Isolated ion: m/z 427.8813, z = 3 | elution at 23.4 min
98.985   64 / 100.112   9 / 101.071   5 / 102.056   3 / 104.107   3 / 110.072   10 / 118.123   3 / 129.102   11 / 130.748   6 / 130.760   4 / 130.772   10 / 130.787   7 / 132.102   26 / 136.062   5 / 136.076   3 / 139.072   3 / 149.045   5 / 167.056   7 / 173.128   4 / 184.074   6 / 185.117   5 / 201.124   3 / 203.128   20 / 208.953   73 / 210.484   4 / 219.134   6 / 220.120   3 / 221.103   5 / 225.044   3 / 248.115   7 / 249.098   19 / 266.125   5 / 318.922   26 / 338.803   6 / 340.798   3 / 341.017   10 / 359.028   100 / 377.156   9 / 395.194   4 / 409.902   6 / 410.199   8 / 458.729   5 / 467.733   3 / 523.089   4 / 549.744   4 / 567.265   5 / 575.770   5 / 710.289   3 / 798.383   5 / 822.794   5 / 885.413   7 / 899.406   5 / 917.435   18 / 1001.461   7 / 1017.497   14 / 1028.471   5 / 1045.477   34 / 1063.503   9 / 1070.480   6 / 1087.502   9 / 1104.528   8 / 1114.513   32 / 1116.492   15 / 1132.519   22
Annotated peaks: 132.102 (y1 +L), 219.134 (y2 +S), 266.125 (b2 +QH), 467.733 (b7^2+), 1063.503 (b8 +E), 575.770 (b9^2+ +S), 201.124 (y2-H2O), 248.115 (b2-H2O), 249.098 (b2-NH3), 377.156 (b3-NH3), 395.194 (b6-NH3^2+), 917.435 (b7-NH3), 458.729 (b7-H2O^2+), 1132.519 (b9-H2O), 101.071 (a1), 102.056 (E immonium), 110.072 (H immonium)
Candidate sequences:
  QHQQQRQESL | 0.90
Elemental formula: C51H84N20O19 | Calculated monoisotopic mass: 1280.6222 Da | Intensity explained: 21% | Bond coverage: 4 of 9 | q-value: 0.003 | Organism: Homo sapiens

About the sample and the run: The sample analysed here came from Homo sapiens. Experimental condition: material: lung tumor tissue; clinical group: non-small cell lung carcinoma; extract: MHC class I immunoprecipitation (W6/32), eluted peptides. The samples were not digested with a protease. The measurements were made on orbitrap.